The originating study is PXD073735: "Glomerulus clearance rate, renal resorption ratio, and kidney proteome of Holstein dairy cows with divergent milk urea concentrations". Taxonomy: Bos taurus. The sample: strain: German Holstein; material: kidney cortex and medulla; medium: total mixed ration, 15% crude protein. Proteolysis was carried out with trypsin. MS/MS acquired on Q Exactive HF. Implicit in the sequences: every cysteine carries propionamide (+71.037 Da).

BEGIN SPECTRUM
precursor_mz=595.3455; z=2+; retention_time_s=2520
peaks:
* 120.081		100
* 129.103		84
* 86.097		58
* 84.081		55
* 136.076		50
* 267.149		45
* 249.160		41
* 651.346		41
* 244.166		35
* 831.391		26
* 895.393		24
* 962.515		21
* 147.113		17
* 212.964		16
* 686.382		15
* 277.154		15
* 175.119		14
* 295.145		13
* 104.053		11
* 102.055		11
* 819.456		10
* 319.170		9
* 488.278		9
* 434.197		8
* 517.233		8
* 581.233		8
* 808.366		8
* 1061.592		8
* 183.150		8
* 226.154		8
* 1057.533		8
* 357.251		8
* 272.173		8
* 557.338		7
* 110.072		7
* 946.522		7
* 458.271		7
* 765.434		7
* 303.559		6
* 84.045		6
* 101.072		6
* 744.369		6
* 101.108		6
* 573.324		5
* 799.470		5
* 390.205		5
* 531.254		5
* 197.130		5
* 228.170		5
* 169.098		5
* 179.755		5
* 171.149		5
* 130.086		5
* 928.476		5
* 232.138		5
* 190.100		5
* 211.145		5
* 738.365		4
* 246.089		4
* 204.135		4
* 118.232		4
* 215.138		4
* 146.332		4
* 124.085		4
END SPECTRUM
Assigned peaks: y1 at 147.113, y2 at 244.166, y3 at 357.251, y5 at 573.324, y7 at 819.456, y8 at 962.515, y9 at 1061.592, b2 at 228.170, b8 at 946.522, y1-H2O at 129.103, y1-NH3 at 130.086, y2-H2O at 226.154, b2-NH3 at 211.145, b6-H2O at 686.382, a1 at 101.108, int(VE[Methyl]F) at 390.205, immonium E-H2O at 84.045, immonium K-NH3 at 84.081, immonium L/I at 86.097, immonium E at 102.055, immonium F at 120.081
ID: KVE[Methyl]FVSELPK, probability 90%
PTMs: methylation on E3
Monoisotopic mass: 1188.6754 Da
Mass error: +0.9 ppm
Explained intensity: 49%
Bond coverage: 7 of 9
Taxon: Bos taurus
Order not fixed by the main ion series: F4-V5, S6-E7